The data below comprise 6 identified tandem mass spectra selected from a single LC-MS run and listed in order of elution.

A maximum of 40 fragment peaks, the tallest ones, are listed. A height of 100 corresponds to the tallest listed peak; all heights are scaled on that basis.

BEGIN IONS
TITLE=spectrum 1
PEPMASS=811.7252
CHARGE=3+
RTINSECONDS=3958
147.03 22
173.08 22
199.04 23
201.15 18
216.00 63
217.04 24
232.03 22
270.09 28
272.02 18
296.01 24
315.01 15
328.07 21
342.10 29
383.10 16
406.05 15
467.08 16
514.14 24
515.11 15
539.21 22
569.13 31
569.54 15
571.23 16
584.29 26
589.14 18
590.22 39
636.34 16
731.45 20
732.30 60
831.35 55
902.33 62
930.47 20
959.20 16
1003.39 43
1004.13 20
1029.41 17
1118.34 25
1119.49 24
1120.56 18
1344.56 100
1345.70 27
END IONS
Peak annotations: {"y3": 406.05, "y4": 569.13, "y5": 732.30, "y6": 831.35, "y7": 902.33, "y8": 1003.39, "y9": 1118.34, "y11": 1344.56, "b2": 216.00, "b3": 315.01, "b2-NH3": 199.04, "b6-H2O": 584.29, "y11 M+1": 1345.70}
Proposed peptides: {"SQVSLSLSSVTPEDTAVYYC(+57.02)AR": "confident"}
Molecular formula: C104H165N27O38S
Explained intensity: 49%
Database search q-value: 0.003
Precursor neutral mass: 2432.154 Da

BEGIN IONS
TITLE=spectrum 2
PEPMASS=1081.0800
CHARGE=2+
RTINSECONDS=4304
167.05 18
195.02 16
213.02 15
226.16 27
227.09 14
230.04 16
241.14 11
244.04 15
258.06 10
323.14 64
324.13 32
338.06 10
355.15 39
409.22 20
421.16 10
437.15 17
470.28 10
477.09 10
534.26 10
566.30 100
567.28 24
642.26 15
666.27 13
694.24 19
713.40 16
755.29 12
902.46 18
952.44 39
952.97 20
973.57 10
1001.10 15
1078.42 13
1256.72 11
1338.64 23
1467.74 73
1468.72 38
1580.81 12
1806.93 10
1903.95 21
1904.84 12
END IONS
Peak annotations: {"y2": 244.04, "y5": 566.30, "y6": 713.40, "y8": 973.57, "y11": 1256.72, "y14": 1467.74, "y15": 1580.81, "y17": 1806.93, "y18": 1903.95, "y18^2": 952.44, "y19^2": 1001.10, "b2": 258.06, "b3": 355.15, "b6": 694.24, "y2-H2O": 226.16, "b3-NH3": 338.06, "a2": 230.04, "a6": 666.27, "y5 M+1": 567.28, "y14 M+1": 1468.72, "y18 M+1": 1904.84}
Proposed peptides: {"C(+57.02)PPPELPGGPSVFIFPPKPK": "confident"}
Molecular formula: C104H157N23O25S
Explained intensity: 60%
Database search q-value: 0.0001
Precursor neutral mass: 2160.145 Da

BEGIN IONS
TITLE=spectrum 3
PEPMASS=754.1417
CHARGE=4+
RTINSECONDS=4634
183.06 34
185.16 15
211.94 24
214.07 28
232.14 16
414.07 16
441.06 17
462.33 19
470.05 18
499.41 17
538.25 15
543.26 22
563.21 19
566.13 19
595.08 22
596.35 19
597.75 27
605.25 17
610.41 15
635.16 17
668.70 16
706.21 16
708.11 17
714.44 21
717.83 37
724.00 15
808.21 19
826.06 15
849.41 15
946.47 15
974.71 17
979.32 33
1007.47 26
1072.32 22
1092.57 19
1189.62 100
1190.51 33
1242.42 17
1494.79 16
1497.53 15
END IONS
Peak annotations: {"y4": 563.21, "y8": 979.32, "y9": 1092.57, "y10": 1189.62, "y17^2": 946.47, "b8^2": 441.06, "b9^2": 470.05, "b12^2": 597.75, "b15": 1494.79, "b6-H2O": 610.41, "b10-H2O": 1007.47, "y10 M+1": 1190.51}
Proposed peptides: {"ESAQVLRPGSPASLTC(+57.02)VAPLSDVDFQLR": "probable"}
Molecular formula: C130H213N37O43S
Explained intensity: 38%
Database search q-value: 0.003
Precursor neutral mass: 3012.538 Da

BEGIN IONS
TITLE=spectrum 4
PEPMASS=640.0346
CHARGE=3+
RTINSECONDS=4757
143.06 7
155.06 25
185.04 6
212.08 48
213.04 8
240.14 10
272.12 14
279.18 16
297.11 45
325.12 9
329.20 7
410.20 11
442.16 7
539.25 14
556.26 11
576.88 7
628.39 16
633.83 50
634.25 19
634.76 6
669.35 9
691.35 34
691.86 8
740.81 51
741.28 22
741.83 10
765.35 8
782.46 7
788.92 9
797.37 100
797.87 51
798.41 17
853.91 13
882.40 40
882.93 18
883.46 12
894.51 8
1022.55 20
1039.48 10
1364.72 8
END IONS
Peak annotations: {"y2": 272.12, "y5": 556.26, "y6": 669.35, "y7": 782.46, "y9": 1039.48, "y10^2": 576.88, "y11^2": 633.83, "y12^2": 691.35, "y13^2": 740.81, "y14^2": 797.37, "y15^2": 853.91, "y16^2": 882.40, "b2": 155.06, "b3": 212.08, "b4": 325.12, "y5-NH3": 539.25, "y7-NH3": 765.35, "y8-NH3": 894.51, "y9-NH3": 1022.55, "y12-NH3": 1364.72, "a4": 297.11, "y3-H2O or a5": 410.20, "y14-NH3^2 or y14-H2O^2": 788.92}
Proposed peptides: {"GPGILVDNIQELIGARPR": "confident"}
Molecular formula: C84H144N26O25
Explained intensity: 69%
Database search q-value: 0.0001
Precursor neutral mass: 1917.082 Da

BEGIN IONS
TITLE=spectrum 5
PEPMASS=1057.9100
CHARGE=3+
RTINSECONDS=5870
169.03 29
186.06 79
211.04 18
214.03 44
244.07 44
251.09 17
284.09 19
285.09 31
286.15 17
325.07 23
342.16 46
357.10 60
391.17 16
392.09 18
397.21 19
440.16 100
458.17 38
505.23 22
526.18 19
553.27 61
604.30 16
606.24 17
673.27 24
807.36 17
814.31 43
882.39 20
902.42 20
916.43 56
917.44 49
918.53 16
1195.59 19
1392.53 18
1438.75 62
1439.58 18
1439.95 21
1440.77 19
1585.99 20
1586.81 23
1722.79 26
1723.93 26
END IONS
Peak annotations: {"y2": 244.07, "y3": 391.17, "y8": 916.43, "y13": 1438.75, "y14": 1585.99, "y15": 1722.79, "b2": 214.03, "b3": 342.16, "b13": 1586.81, "b3-NH3": 325.07, "b5-NH3": 553.27, "b7-H2O": 814.31, "a2": 186.06, "a10": 1195.59, "y13 M+1": 1439.58, "y15 M+1": 1723.93}
Proposed peptides: {"NVQLDYVDLYIIHFPLALKPGEELFPK": "probable"}
Molecular formula: C153H231N33O40
Explained intensity: 49%
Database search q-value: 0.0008
Precursor neutral mass: 3170.708 Da

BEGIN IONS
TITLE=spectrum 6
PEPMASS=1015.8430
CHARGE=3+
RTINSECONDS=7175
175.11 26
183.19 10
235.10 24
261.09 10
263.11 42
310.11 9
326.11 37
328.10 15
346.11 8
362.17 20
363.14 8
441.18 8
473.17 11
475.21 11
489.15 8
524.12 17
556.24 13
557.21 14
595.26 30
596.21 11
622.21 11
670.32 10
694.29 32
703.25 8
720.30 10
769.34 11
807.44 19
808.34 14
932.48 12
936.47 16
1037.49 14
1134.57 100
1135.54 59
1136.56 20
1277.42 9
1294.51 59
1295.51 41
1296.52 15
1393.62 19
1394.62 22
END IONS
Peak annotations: {"y1": 175.11, "y4": 524.12, "y5": 595.26, "y6": 694.29, "y7": 807.44, "y8": 936.47, "y9": 1037.49, "y10": 1134.57, "y11": 1294.51, "y12": 1393.62, "b2": 263.11, "b3": 362.17, "b4": 475.21, "b5": 622.21, "b6": 769.34, "b7": 932.48, "a2": 235.10, "y5 M+1": 596.21, "y10 M+1": 1135.54, "y11 M+1": 1295.51}
Proposed peptides: {"YVVLFFYPLDFTFVC(+57.02)PTEIVAFSDR": "confident"}
Molecular formula: C149H209N29O38S
Explained intensity: 69%
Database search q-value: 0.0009
Precursor neutral mass: 3044.507 Da

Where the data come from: The proteins were cleaved with trypsin. Fragmentation was carried out by HCD. MS2 resolution: low (0.5 m/z tolerance).